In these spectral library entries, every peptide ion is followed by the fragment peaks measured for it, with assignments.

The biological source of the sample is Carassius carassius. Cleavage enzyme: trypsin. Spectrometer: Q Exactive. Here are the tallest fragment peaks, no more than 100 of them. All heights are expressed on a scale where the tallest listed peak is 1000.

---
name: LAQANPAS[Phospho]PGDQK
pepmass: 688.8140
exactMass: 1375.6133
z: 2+
mzs: [157.133,158.495,162.535,162.585,162.640,172.070,183.146,200.102,219.773,231.261,258.145,272.171,275.171,287.987,313.186,323.176,325.872,330.827,418.703,497.145,528.218,539.253,544.269,546.876,605.195,613.292,650.376,716.858,781.384,820.569,879.363,895.431,953.403,1058.310,1278.647]
intensities: [93,37,38,112,51,37,36,95,48,57,76,61,90,48,277,57,55,59,125,87,106,97,572,155,108,364,333,95,1000,94,779,269,120,119,250]
annotation: ["a2",null,null,null,null,null,null,"internal AQ",null,null,"y2-NH3",null,"y2",null,"b3",null,null,null,null,null,null,null,"y5",null,"internal PAS[Phospho]PGD","y6-H3PO4",null,null,"y8-H3PO4",null,"y8","y9-H3PO4",null,null,null]
Chance of being right: 0.99

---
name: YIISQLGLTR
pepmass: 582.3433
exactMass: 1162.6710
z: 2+
mzs: [150.621,157.133,162.575,175.118,180.309,187.107,188.777,201.123,215.102,234.439,244.847,249.160,277.155,296.147,338.182,362.133,369.186,391.596,407.179,418.635,418.681,420.773,446.269,512.074,559.354,650.275,687.409,695.157,703.348,720.377,774.447,848.416,887.530,948.496]
intensities: [16,18,46,53,19,143,17,30,42,23,21,455,115,37,31,54,35,31,27,37,30,42,127,39,63,151,61,52,63,53,553,54,1000,66]
annotation: [null,null,null,"y1",null,null,null,"internal IS",null,null,null,"a2","b2",null,null,null,null,null,null,null,null,null,"y4",null,"y5",null,"y6",null,null,null,"y7",null,"y8",null]
Chance of being right: 0.99